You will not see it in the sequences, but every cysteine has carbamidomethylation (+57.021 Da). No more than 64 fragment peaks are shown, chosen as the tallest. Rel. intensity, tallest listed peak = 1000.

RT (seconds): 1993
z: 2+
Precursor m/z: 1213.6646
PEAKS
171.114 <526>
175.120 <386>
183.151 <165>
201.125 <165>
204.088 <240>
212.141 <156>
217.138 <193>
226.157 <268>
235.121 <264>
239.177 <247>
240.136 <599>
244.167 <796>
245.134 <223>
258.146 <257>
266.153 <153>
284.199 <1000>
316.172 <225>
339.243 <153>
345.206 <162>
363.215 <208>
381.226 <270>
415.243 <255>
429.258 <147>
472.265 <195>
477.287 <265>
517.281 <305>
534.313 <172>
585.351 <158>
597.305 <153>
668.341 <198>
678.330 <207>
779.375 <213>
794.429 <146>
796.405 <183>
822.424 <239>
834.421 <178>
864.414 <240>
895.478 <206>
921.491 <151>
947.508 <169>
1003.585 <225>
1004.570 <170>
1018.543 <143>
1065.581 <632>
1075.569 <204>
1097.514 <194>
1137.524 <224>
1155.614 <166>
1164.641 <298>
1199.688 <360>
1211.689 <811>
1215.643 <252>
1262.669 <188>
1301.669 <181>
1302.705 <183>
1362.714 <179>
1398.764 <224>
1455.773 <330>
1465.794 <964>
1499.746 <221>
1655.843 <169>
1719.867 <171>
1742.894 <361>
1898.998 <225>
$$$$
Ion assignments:
244.17,y2
381.23,y3
597.31,y5
668.34,y6
796.41,y7
895.48,y8
1065.58,y10
1164.64,y11
1398.76,y13
1455.77,y14
1742.89,y17
921.49,y18 2+
1899.00,y19
171.11,b2
284.20,b3
415.24,b4
585.35,b6
1262.67,b13
226.16,y2-H2O
363.22,y3-H2O
779.38,y7-NH3
1155.61,y23-NH3 2+
240.14,internal VGT-H2O
258.15,internal VGT
316.17,internal ALM
429.26,internal ALML
Interpretation: VALMLGVGTEGPHVGLVQASEHPK
Est. probability: 0.99
Molecular formula: C107H176N30O32S
Theoretical neutral mass: 2425.2788 Da
Intensity explained: 47%
Bonds covered: 16 of 23
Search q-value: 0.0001
Residues the ladder does not order: V1-A2, G8-E10, P12-H13, G15-L16, S20-E21, P23-K24

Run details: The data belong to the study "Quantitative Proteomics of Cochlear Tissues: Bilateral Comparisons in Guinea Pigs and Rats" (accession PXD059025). Species listed for the study: Rattus norvegicus and Cavia porcellus. The sample was digested using trypsin. Precursors were fragmented using HCD; instrument: Q Exactive.